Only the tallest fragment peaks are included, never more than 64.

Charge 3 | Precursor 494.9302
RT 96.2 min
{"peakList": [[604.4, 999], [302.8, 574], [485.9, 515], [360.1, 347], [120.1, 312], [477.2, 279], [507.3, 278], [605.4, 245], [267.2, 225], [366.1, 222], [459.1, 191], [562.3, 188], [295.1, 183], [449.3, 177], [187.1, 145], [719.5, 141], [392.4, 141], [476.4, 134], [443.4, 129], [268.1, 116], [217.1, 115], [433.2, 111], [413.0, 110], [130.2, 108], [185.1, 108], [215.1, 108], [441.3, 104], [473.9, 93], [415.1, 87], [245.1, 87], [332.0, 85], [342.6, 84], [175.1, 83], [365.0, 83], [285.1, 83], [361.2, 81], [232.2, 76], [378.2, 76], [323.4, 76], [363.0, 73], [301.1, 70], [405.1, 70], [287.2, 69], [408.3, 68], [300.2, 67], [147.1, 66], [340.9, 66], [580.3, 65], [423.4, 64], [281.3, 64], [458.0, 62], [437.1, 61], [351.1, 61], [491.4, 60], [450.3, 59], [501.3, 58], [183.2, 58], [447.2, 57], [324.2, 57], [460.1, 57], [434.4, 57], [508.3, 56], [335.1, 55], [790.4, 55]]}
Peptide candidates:
  FFALTLADPFQGR (99%)
Modified residues: none; Molecular formula: C71H103N17O18; Mass error: +1.4 ppm; Explained intensity: 48%; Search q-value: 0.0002; Species: Methylorubrum extorquens
Assignments:
120.1 immonium F
175.1 y1
215.1 y2-NH3
232.2 y2
267.2 a2
295.1 b2
302.8 y5(2+)
360.1 y3 or y6(2+)
366.1 b3
443.4 y8-H2O(2+)
507.3 y4
508.3 y4+i
562.3 b10(2+) or b5-H2O
580.3 b5
604.4 y5
605.4 y5+i
719.5 y6
790.4 y7

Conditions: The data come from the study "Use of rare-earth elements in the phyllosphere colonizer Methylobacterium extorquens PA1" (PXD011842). The sample material stems from Methylorubrum extorquens PA1. Digestion enzyme: trypsin. Spectra from Orbitrap Fusion, fragmentation method HCD. The fragment scans are low resolution (about ±0.5 m/z).